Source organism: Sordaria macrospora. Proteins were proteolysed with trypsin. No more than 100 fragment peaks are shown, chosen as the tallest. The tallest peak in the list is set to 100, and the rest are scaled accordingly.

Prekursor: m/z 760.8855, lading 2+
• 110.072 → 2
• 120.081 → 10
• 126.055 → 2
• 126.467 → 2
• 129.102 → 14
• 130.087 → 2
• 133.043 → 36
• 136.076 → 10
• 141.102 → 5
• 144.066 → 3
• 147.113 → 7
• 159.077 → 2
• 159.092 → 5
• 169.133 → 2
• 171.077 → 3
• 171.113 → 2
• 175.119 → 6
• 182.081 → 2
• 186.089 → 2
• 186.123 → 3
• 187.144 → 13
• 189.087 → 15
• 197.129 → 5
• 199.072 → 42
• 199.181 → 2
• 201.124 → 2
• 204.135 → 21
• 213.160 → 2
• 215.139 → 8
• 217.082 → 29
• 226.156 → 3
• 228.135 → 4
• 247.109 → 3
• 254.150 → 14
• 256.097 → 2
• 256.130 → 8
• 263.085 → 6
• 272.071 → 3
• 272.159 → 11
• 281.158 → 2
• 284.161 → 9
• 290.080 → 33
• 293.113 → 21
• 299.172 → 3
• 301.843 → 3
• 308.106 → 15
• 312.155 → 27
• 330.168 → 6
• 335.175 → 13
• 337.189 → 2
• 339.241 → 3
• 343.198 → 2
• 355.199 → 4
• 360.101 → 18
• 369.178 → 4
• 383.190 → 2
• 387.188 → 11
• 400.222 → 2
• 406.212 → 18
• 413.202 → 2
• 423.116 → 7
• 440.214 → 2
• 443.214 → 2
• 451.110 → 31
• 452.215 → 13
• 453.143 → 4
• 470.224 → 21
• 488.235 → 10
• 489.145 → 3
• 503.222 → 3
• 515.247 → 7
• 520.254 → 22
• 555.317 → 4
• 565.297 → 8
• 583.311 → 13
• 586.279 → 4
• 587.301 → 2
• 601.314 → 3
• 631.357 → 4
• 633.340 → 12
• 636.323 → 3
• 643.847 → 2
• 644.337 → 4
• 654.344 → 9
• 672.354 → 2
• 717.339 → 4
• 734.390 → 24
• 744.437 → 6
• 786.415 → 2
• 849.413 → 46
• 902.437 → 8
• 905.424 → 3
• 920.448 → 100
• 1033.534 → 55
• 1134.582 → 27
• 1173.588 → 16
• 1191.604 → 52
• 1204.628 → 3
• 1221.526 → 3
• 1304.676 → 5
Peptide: DTLGTLADTLNAMGK (prob. 99%)
Mass error: +0.8 ppm | Share of listed intensity explained: 68% | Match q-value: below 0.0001 | Protein: Uncharacterized protein (SMACR_01936, A0A8S8ZI57) | Species: Sordaria macrospora
Assigned peaks: y9 at 920.448; y10 at 1033.534; y12 at 1191.604; y8 at 849.413; b2-H2O at 199.072; b2 at 217.082; y11 at 1134.582; b3-H2O at 312.155; y7 at 734.390; y5 at 520.254; y2 at 204.135; b5-H2O at 470.224; y4 at 406.212; y12-H2O at 1173.588; a2 at 189.087; y1-H2O at 129.102; int TLG-H2O at 254.150; y3 at 335.175; b6-H2O at 583.311; int TL-CO at 187.144; y9-NH3^2 at 452.215; y6 at 633.340; int TLG at 272.159; b4 at 387.188; b5 at 488.235; b7-H2O at 654.344; y9-H2O at 902.437; int TL at 215.139; y1 at 147.113; b3 at 330.168; y13 at 1304.676; int TL-H2O at 197.129; y13-NH3^2 at 644.337; b4-H2O at 369.178; int LN at 228.135; y2-H2O at 186.123; b6 at 601.314; int LNA at 299.172; int GTLA at 343.198; y13-H2O^2 at 643.847; y12-H2O^2 at 587.301; b7 at 672.354; int GT at 159.077; int LG at 171.113; y1-NH3 at 130.087; int NA at 186.089; int TLNA at 400.222